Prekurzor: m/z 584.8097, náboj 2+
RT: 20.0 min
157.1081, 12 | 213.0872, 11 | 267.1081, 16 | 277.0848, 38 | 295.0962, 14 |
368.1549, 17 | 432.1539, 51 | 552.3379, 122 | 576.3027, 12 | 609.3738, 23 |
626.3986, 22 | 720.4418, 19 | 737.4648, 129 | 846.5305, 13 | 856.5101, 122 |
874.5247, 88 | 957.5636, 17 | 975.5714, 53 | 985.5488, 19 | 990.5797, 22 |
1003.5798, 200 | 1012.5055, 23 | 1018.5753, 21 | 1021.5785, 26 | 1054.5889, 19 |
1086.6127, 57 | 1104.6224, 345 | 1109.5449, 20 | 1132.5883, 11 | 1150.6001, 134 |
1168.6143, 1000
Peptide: RPEILKHEM[+15.9949] (confident, 99%)
Modifications: oxidation on M9
Formula: C50H85N15O15S
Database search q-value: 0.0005
Source protein: AP-1 complex subunit beta-1 (AP1B1, Q10567)
Location: 313-321
Precursor neutral mass: 1167.605 Da
Peak labels:
295.0962 y2
432.1539 y3
1012.5055 y8
609.3738 b5
737.4648 b6
874.5247 b7
1003.5798 b8
277.0848 y2-H2O
368.1549 y3-CH4SO
720.4418 b6-NH3
856.5101 b7-H2O
985.5488 b8-H2O
846.5305 a7
975.5714 a8
576.3027 parent-NH3 2+
1168.6143 parent

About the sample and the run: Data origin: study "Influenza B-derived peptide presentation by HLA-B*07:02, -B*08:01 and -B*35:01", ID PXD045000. Organism: Homo sapiens. Recorded for this sample: strain: C1R.B*07:02; material: B-lymphoblastoid cells; genotype: transfected with HLA-B*07:02; treatment: uninfected; extract: HLA class I peptides immunopurified with W6/32 antibody; fraction: pool 3. Protease digestion: not performed. Recorded on Q Exactive.